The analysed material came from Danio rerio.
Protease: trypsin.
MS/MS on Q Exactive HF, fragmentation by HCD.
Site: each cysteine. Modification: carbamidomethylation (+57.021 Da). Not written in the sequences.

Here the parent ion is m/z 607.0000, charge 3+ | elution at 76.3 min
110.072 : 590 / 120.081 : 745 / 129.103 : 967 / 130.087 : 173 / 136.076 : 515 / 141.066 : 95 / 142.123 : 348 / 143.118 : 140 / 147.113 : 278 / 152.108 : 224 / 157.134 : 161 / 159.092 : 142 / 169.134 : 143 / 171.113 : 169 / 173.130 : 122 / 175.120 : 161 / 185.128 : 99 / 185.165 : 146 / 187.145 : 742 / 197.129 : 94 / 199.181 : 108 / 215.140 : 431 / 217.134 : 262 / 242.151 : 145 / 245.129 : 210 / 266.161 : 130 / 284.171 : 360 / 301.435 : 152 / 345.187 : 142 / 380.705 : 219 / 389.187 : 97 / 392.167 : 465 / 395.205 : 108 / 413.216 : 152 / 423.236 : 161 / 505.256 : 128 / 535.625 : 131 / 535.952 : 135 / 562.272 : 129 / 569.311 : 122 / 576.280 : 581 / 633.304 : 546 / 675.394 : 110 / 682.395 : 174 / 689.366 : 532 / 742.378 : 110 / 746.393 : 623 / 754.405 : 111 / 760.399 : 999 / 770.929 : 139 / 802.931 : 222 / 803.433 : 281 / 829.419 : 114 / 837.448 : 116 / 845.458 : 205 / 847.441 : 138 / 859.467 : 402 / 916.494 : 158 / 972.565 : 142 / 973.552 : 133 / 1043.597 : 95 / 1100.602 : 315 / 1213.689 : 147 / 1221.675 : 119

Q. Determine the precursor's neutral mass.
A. 1817.978 Da. Working: subtract the proton mass 1.00728 from the m/z, then multiply by 3.

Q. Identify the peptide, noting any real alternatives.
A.
- LTPFM[Oxidation]LGALVALYEHK (confidence 99%)

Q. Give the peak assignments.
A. imm(H) = 110.072 | imm(F) = 120.081 | y1-H2O = 129.103 | y1-NH3 = 130.087 | imm(Y) = 136.076 | internal LG-CO = 143.118 | y1 = 147.113 | internal AL-CO = 157.134 | internal LG = 171.113 | internal AL = 185.128 | a2 = 187.145 | b2-H2O = 197.129 | b2 = 215.140 | internal PF-CO = 217.134 | internal LGA = 242.151 | internal PF = 245.129 | y2-H2O = 266.161 | y2 = 284.171 | y5 2+ = 345.187 | y6 2+ = 380.705 | internal M[Oxidation]LGA = 389.187 | internal PFM[Oxidation] = 392.167 | y3-H2O = 395.205 | y3 = 413.216 | y14 3+ = 535.625 | internal PFM[Oxidation]LG = 562.272 | y4 = 576.280 | internal PFM[Oxidation]LGA = 633.304 | y5 = 689.366 | y6-H2O = 742.378 | y13 2+ = 754.405 | y6 = 760.399 | y14-CH4SO 2+ = 770.929 | y14 2+ = 802.931 | y14 2+ 13C = 803.433 | b8-H2O = 829.419 | b8 = 847.441 | y7 = 859.467 | y8 = 972.565 | y9 = 1043.597 | y10 = 1100.602 | y11 = 1213.689